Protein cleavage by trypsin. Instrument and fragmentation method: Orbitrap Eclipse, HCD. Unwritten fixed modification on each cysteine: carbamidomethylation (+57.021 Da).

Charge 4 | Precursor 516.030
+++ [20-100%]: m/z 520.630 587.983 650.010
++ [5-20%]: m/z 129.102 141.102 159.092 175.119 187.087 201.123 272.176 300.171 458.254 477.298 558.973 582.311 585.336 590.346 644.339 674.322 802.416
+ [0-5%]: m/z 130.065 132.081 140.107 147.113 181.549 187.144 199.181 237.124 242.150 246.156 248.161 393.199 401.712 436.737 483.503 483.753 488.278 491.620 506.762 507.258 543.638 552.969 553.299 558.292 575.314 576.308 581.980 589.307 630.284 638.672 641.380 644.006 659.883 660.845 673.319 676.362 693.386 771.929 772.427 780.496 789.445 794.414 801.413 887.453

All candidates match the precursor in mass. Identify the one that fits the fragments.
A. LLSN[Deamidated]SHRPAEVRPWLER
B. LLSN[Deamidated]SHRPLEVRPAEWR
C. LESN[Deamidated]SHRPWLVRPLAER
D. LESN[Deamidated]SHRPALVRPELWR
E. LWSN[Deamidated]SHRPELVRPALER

E, which is LWSN[Deamidated]SHRPELVRPALER. The counts of b and y ions that match are 2 for A, 2 for B, 6 for C, 3 for D and 12 for E.

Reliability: high
Annotated peaks: y1 = 175.119, y4 = 488.278, y5 = 585.336, y8 2+ = 477.298, y10 2+ = 590.346, y12 3+ = 491.620, y13 3+ = 520.630, y14 3+ = 558.973, y15 3+ = 587.983, y16 3+ = 650.010, b2 = 300.171, b11 2+ = 660.845, y11-NH3 2+ = 659.883, y13-NH3 2+ = 771.929, a2 = 272.176, immonium W = 159.092, y13-NH3 2+ 13C = 772.427